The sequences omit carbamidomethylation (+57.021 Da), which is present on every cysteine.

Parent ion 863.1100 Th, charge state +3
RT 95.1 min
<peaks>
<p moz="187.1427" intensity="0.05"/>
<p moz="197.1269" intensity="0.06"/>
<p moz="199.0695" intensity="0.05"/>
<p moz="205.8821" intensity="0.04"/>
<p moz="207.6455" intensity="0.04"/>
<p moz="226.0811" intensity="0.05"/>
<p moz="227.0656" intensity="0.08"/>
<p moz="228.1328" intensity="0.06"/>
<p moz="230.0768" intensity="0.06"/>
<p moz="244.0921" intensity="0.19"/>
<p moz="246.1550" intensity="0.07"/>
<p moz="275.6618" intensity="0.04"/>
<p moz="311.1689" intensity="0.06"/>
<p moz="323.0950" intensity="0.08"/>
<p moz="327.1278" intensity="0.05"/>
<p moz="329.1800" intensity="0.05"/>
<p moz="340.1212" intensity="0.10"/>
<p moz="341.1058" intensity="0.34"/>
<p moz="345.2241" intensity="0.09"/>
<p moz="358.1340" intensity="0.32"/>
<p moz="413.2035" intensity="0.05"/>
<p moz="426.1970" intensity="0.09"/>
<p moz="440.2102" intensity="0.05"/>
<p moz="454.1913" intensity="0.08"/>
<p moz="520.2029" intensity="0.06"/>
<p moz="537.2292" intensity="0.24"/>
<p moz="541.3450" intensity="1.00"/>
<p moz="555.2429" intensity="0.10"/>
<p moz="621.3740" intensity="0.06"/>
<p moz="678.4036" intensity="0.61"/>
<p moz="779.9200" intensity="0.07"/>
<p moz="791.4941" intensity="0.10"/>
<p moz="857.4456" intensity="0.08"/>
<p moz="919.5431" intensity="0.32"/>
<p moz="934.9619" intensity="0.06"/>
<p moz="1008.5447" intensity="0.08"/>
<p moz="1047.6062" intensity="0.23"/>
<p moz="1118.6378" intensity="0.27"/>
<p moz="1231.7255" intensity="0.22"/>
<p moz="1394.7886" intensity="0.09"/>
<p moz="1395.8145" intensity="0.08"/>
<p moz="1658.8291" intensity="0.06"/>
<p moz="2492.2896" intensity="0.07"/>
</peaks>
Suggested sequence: QDNLTIDTQ(+0.98)YYLAQQIHPVVAR, highly likely, 95%
Modifications: deamidation on Q9; Calculated mass: 2586.3078 Da; Matched intensity: 76%; Bonds covered: 12 of 21; From protein: DNA polymerase alpha catalytic subunit (POLA1, P09884); Position in protein: 1201-1222; Organism: Homo sapiens; Order not shown by the fragments: Q1-D2, L4-Y10, P18-V19, A21-R22
Peak assignments:
197.1269 → internal PV
226.0811 → b2-H2O
227.0656 → b2-NH3
228.1328 → internal NL
230.0768 → internal DN
244.0921 → b2
246.1550 → y2
311.1689 → internal NLT-H2O
329.1800 → internal NLT
340.1212 → b3-H2O
341.1058 → b3-NH3
345.2241 → y3
358.1340 → b3
454.1913 → b4-NH3
541.3450 → y5
555.2429 → b5-NH3
678.4036 → y6
791.4941 → y7
919.5431 → y8
1047.6062 → y9
1118.6378 → y10
1231.7255 → y11
1394.7886 → y12

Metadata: The sample was prepared from Homo sapiens. Recorded for this sample: material: cultured cells; fraction: HILIC fraction 11. The peptides come from proteins digested with trypsin. For these spectra the fragmentation method was HCD.